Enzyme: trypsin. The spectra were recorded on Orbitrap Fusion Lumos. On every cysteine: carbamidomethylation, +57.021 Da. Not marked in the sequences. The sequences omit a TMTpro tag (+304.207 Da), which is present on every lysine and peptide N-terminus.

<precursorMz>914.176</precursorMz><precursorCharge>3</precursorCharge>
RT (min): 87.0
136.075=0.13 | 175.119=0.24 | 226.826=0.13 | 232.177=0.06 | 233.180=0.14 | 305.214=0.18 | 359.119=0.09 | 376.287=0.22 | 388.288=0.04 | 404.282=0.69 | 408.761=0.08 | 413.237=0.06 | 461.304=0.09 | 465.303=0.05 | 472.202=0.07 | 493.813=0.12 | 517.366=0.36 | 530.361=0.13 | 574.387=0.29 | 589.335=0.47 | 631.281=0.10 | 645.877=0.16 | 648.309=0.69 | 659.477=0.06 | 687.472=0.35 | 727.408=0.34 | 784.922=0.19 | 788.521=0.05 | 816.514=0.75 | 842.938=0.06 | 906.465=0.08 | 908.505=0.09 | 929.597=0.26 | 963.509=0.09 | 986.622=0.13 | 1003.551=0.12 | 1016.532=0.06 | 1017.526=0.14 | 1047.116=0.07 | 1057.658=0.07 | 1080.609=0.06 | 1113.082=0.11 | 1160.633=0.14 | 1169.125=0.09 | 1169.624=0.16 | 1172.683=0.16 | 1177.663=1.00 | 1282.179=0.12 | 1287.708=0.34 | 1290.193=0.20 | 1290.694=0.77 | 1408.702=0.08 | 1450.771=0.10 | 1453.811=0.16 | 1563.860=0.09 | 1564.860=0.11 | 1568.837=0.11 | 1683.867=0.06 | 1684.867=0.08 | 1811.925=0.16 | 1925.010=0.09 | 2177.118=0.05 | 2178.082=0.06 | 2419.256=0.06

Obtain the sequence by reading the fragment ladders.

From precursor m/z 914.176 and charge 3+, the neutral mass comes to 2739.506 Da.

y ladder from the C-terminus, baseline water + proton = 19.018:
y1 175.119: +156.101 = R
y? 648.309: +473.190 = a gap of unknown composition
y? 1080.609: +432.300 = K(+304.21)
y? 1177.663: +97.054 = P
y? 1453.811: +276.148 = a gap that could be L/I + Y
y? 1568.837: +115.026 = D
y? 1683.867: +115.030 = D
y? 1811.925: +128.058 = a gap that could be Q, or A + G
y? 1925.010: +113.085 = L/I
End of the y ladder to MH+: 815.50 = a gap of unknown composition

b-ion series, N-terminus onward, starting at 1.007 (a proton):
b1 404.282: +403.275 = V with the terminal +304.21
b2 517.366: +113.084 = L/I
b3 574.387: +57.021 = G
b4 687.472: +113.085 = L/I
b5 816.514: +129.042 = E
b6 929.597: +113.083 = L/I
b7 986.622: +57.025 = G
b8 1057.658: +71.036 = A
b9 1172.683: +115.025 = D
b10 1287.708: +115.025 = D
b11 1450.771: +163.063 = Y
b12 1563.860: +113.089 = L/I

The steps fix VLGLELGADDYLPK[473.190]R, where a mass stands for residues that they leave open. L stands for leucine or isoleucine, which have the same mass.

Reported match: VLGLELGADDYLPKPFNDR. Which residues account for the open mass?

PFND weighs 473.191, for the gap of 473.190.
The peptide's calculated mass is 2739.509 Da.

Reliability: 99%
Assigned peaks:
- Y immonium, 136.08
- y1, 175.12
- whole tag, 305.21
- int(GADD), 359.12
- a1, 376.29
- b1, 404.28
- int(LGLE), 413.24
- b2, 517.37
- int(PK), 530.36
- b3, 574.39
- y7++, 589.34
- y5-NH3, 631.28
- y8++, 645.88
- y5, 648.31
- a4, 659.48
- b4, 687.47
- y9++, 727.41
- y10++, 784.92
- a5, 788.52
- b5, 816.51
- y13++, 906.47
- p-NH3+++, 908.51
- b6, 929.60
- b7, 986.62
- int(PKPFND), 1003.55
- b14++, 1047.12
- b8, 1057.66
- y6, 1080.61
- y7-NH3, 1160.63
- y18++, 1169.13
- y18++ 13C, 1169.62
- b9, 1172.68
- y7, 1177.66
- b10, 1287.71
- b11, 1450.77
- y9, 1453.81
- b12, 1563.86
- b12 13C, 1564.86
- y10, 1568.84
- y11, 1683.87
- y11 13C, 1684.87
- y13, 1811.93
- y14, 1925.01